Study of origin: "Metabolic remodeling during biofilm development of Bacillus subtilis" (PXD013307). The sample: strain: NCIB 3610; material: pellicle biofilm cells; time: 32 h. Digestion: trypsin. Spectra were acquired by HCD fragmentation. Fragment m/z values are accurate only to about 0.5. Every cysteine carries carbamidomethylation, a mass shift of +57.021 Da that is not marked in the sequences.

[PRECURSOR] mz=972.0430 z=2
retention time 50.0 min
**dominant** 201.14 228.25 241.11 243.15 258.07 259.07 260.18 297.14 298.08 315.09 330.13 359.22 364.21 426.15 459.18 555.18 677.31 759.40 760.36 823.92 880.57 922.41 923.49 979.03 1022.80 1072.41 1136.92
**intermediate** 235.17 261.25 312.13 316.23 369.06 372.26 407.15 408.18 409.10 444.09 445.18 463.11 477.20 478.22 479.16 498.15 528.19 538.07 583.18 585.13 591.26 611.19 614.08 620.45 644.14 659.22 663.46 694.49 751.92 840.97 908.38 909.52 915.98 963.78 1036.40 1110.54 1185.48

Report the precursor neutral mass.
Take the m/z, subtract 1.00728, multiply what remains by 2, and you get 1942.071 Da.

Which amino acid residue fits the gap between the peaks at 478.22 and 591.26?
A residue mass of 113.08, that of leucine or isoleucine (L/I), matches the observed gap of 113.04.

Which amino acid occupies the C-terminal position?
K, lysine.

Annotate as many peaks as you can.
y(2) +IK = 260.18; y(3) +F = 407.15; y(4) +A = 478.22; y(5) +L = 591.26; y(7) +PA = 759.40; y(8) +Y = 922.41; y(13)²⁺ = 694.49; y(17)²⁺ = 823.92; b(3) +IAI = 298.08; b(11) = 908.38; y(2)-NH3 = 243.15; b(7)-H2O = 538.07; a(7) = 528.19

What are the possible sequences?
IAISGGGTGGHIYPALAFIK
P(correct): 99%

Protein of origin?
UDP-N-acetylglucosamine--N-acetylmuramyl-(pentapeptide) pyrophosphoryl-undecaprenol N-acetylglucosamine transferase (murG, P37585), residues 3 to 22.

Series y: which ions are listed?
y2, y3, y4, y5, y7, y8, y13 and y17.

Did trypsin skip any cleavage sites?
No.